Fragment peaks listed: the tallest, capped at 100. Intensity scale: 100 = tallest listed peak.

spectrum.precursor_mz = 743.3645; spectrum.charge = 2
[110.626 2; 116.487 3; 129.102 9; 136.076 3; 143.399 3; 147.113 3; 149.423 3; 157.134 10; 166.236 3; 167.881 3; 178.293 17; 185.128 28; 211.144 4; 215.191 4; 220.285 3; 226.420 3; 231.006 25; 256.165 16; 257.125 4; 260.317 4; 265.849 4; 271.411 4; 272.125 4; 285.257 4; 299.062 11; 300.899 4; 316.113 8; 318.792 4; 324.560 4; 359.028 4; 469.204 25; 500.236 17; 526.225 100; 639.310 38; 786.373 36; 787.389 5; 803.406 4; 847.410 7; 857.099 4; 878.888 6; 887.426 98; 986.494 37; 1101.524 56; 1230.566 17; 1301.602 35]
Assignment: LAAEDVTFIGPDTH, secure
PTMs: none
Chemical formula: C66H100N16O23
Monoisotopic mass: 1484.7147 Da
Share of listed intensity explained: 77%
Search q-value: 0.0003
From protein: Propionyl-CoA carboxylase alpha chain, mitochondrial (Pcca, Q91ZA3)
Residues: 152-165
Measured neutral mass: 1484.714 Da
Termini: one end was not made by the enzyme
Order not shown by the fragments: L1-A2, P11-D12, T13-H14
Interpreted peaks: 257.125: y2, 469.204: y4, 526.225: y5, 639.310: y6, 786.373: y7, 887.426: y8, 986.494: y9, 1101.524: y10, 1230.566: y11, 1301.602: y12, 185.128: b2, 256.165: b3, 500.236: b5, 157.134: a2, 272.125: AAE internal, 316.113: AED internal

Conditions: The analysed material came from Mus musculus. Short-term expanded CD4+ T cells were lysed in n-dodecyl-β-maltoside buffer. Affinity purification was on Strep-Tactin beads with D-biotin elution, then tryptic digestion. Analysis was on an Orbitrap Fusion Lumos using DDA HCD for the spectral library and SWATH-MS for quantification. Experimental condition: material: CD4+ effector T cells; extract: Strep-Tactin affinity purification of PD-1 complexes. Protease for the digest: trypsin. The mass spectrometer was Orbitrap Fusion Lumos. Peaks come from MaxQuant's processed lists, in which most multiply charged fragments are given as 1+.